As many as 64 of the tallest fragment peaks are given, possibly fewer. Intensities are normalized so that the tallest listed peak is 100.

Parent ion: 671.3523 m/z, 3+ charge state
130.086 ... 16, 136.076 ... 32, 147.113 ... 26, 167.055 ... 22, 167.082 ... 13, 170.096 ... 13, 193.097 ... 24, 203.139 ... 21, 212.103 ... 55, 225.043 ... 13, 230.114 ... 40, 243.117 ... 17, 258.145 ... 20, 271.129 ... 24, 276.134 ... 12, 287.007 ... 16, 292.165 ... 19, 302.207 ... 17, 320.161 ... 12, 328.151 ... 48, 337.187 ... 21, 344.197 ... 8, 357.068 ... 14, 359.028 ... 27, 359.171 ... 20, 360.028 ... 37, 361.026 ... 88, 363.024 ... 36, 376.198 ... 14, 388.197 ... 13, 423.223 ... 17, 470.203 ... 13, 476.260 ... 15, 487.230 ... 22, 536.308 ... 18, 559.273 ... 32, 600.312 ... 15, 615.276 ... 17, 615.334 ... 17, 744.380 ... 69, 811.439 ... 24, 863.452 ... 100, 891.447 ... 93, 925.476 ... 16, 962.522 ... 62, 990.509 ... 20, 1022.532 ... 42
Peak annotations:
130.086 → y1-NH3
136.076 → Y immonium
147.113 → y1
193.097 → a1
212.103 → int. PGG
258.145 → y2-H2O
292.165 → a2
320.161 → b2
344.197 → int. FVP
359.171 → int. PNF
423.223 → y3
476.260 → b3
487.230 → int. PNFQ
536.308 → y4
600.312 → int. PNFQL
744.380 → b7
811.439 → y6
863.452 → a8
891.447 → b8
925.476 → y7
962.522 → a9
990.509 → b9
1022.532 → y8
Candidate peptides:
#1 [Carbamidomethyl]-YVRPGGGFVPNFQLFEK | likely, 70%

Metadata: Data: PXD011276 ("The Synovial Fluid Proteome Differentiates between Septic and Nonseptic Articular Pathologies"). Taxonomy: Equus caballus. Conditions of this sample: material: synovial fluid; health: osteochondrosis; extract: ProteoMiner low-abundance protein enrichment, on-bead tryptic digest. Enzymatic digestion was performed using trypsin. The instrument was Q Exactive.